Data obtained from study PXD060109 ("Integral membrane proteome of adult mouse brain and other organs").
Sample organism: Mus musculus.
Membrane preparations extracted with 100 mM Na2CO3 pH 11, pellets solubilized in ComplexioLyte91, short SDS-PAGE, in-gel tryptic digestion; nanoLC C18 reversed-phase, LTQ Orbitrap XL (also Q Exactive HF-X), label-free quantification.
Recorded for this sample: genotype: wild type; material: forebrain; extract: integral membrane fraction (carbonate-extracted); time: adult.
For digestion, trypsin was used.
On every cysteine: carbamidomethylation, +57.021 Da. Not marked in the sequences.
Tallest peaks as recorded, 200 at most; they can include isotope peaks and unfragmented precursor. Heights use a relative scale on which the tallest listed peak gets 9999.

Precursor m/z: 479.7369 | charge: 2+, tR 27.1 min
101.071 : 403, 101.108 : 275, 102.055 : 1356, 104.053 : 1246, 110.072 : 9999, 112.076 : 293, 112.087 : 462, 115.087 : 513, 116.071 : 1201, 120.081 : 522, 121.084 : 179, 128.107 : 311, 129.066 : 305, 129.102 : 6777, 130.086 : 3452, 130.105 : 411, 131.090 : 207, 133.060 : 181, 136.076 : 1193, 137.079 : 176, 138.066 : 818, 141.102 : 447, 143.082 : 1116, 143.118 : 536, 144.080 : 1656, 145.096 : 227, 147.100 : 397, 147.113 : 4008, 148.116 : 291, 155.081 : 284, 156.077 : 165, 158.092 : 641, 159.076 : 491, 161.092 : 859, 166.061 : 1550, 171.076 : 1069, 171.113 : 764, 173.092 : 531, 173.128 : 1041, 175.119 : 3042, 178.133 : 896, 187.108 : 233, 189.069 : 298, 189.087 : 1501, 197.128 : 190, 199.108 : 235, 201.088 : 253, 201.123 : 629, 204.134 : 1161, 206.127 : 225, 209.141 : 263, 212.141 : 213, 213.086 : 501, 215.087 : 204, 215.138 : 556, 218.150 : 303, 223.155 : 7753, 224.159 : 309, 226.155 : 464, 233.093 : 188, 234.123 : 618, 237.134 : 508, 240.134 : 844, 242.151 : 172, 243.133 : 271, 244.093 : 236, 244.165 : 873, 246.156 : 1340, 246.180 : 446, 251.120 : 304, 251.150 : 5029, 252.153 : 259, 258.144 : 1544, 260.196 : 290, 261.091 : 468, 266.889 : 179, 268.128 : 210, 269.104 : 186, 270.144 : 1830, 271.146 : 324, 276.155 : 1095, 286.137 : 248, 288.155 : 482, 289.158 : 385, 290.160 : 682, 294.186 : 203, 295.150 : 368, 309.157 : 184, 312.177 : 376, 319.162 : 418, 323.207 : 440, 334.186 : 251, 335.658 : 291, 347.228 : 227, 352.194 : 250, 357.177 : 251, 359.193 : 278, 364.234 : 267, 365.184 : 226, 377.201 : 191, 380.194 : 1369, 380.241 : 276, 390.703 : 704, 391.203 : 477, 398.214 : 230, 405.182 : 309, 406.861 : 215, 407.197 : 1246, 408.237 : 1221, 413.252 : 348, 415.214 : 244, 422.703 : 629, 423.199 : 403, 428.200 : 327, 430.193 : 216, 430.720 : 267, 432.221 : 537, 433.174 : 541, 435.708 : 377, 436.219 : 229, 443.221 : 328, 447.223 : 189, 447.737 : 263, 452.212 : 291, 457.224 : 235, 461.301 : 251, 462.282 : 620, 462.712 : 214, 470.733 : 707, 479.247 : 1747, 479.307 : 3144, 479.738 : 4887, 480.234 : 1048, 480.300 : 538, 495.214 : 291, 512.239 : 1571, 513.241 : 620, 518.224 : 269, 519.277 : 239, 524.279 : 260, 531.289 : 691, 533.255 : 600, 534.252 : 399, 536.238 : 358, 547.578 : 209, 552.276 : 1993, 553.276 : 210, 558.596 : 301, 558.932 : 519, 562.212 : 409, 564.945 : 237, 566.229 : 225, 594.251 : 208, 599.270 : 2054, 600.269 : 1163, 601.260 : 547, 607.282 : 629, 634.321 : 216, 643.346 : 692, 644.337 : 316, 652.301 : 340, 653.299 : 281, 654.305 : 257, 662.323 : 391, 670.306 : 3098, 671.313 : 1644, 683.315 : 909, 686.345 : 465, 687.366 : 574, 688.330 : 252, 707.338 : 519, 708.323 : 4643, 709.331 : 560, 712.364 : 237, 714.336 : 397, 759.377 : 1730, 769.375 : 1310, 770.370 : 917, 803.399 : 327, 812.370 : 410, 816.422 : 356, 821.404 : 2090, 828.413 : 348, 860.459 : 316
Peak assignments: 147.113 y1 +K; 276.155 y2 +E; 407.197 y3 +M; 536.238 y4 +E; 607.282 y5 +A; 708.323 y6 +T; 821.404 y7 +I; 251.150 b2 +HI; 352.194 b3 +T; 552.276 b5 +AE; 683.315 b6 +M; 812.370 b7 +E; 129.102 y1-H2O; 130.086 y1-NH3; 258.144 y2-H2O; 518.224 y4-H2O; 803.399 y7-H2O; 334.186 b3-H2O; 223.155 a2; 524.279 a5; 470.733 precursor-H2O 2+; 479.738 precursor 2+; 145.096 int. TA-CO; 155.081 int. TA-H2O; 173.092 int. TA; 197.128 int. IT-H2O; 201.088 int. AE; 215.138 int. IT; 233.093 int. EM-CO; 261.091 int. EM; 433.174 int. TAEM; 101.108 imm(K); 102.055 imm(E); 104.053 imm(M); 110.072 imm(H); 130.105 y1-H2O 13C; 131.090 y1-NH3 13C; 148.116 y1 13C; 224.159 a2 13C; 252.153 b2 13C; 553.276 b5 13C; 709.331 y6 13C
Putative peptide: HITAEMEK
Confidence: near certain
Modifications: none; Formula: C40H67N11O14S; Mass error: +0.3 ppm; Intensity explained: 45%; From protein: Protein sidekick-2 (Sdk2, Q6V4S5); Position in protein: 321-328; Order not fixed by the main ion series: none